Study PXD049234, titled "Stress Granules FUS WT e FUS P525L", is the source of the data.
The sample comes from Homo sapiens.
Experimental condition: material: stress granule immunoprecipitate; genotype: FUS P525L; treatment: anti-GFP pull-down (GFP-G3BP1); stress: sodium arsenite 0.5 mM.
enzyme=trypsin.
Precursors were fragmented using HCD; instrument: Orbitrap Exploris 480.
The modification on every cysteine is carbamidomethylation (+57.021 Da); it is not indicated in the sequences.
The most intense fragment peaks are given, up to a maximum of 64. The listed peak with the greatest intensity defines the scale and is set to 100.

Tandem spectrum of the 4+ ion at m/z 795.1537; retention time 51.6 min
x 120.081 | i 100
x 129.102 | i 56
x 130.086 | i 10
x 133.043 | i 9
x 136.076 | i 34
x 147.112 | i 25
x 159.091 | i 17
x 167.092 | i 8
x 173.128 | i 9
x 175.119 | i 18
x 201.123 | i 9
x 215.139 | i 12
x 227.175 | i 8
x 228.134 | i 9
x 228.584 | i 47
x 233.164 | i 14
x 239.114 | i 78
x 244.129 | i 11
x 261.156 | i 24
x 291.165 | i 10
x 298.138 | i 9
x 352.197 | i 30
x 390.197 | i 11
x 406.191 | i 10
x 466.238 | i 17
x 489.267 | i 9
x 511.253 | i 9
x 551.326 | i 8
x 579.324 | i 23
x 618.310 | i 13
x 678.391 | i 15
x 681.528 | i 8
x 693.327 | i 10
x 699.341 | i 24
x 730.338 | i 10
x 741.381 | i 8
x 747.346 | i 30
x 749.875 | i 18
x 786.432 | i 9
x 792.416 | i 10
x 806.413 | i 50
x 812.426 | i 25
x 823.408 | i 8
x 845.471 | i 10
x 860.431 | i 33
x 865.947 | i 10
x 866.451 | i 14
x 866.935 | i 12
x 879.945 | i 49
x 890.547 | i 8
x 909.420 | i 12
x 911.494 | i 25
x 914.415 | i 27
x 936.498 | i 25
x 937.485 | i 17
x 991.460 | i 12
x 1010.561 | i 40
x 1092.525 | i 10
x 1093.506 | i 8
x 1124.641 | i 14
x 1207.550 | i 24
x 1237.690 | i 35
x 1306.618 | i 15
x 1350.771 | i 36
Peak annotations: y1 = 147.11; y2 = 261.16; y3 = 390.20; y4 = 489.27; y5 = 618.31; y6 = 747.35; y7 = 860.43; y8 = 991.46; y9 = 1092.53; y10 = 1207.55; y11 = 1306.62; b8 = 914.42; b12++ = 693.33; b13++ = 749.88; b14++ = 806.41; b15++ = 879.95; b16++ = 936.50; y1-H2O = 129.10; y1-NH3 = 130.09; y2-NH3 = 244.13; y6-NH3 = 730.34; b2-H2O++ = 120.08
Peptide matches:
  KQDENEGIKVEDLLFIVDTMLEEVENK (99%)
Modifications: none; Elemental formula: C138H225N33O50S; Calculated monoisotopic mass: 3176.5799 Da; Cleavages seen: 16 of 26; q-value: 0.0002; Source protein: Centrosomal protein of 70 kDa (CEP70, Q8NHQ1); Neutral mass: 3176.586 Da